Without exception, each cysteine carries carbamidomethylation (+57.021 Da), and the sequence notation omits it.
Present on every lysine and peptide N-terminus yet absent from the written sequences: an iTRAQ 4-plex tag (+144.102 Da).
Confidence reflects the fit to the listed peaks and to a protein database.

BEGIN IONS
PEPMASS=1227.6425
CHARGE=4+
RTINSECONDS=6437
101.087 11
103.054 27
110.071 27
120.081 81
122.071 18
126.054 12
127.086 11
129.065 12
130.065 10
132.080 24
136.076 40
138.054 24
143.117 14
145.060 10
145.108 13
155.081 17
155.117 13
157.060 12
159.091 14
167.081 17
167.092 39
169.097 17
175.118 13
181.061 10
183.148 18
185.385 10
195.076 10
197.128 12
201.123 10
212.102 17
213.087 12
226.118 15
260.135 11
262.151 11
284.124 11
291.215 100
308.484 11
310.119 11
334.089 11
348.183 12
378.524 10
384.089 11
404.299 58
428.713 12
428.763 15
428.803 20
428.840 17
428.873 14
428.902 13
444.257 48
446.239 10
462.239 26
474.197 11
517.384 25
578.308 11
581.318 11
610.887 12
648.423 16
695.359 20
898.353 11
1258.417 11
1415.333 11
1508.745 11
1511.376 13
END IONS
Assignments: 291.215 is y(1); 404.299 is y(2); 517.384 is y(3); 648.423 is y(4); 444.257 is b(3); 581.318 is b(4); 695.359 is b(5); 348.183 is b(5)^2; 462.239 is b(7)^2; 446.239 is FINA internal; 110.071 is imm. H; 120.081 is imm. F; 145.108 is cleaved tag
Ranked matches:
- LGEHNIDVLEGNEQFINAAKIITHPNFNGNTLDNDIMLIK, 60%
Neutral mass: 4906.541 Da

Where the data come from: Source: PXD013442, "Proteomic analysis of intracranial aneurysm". Sample from Homo sapiens. The protein sample was treated with trypsin for digestion. Spectra were recorded on LTQ Orbitrap using HCD fragmentation.